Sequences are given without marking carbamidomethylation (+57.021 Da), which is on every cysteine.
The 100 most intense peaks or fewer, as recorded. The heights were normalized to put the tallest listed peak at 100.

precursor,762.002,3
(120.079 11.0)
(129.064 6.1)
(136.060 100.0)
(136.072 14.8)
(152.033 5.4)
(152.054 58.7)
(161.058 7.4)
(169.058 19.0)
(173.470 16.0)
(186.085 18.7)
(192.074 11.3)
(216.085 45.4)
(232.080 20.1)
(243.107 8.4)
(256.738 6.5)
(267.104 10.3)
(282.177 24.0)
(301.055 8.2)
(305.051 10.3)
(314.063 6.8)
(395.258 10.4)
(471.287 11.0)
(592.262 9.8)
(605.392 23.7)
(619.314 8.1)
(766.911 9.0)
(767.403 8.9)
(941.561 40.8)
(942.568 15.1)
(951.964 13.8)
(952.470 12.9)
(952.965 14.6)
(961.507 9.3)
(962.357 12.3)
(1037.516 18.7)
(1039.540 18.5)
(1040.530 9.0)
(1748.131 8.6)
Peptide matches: none found
Observed mass: 2282.984 Da

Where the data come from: Sampled organism(s): Homo sapiens. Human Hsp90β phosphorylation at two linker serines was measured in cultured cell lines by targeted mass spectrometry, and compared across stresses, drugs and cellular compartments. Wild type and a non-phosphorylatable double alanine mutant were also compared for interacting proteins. For these measurements the instrument was Orbitrap Fusion.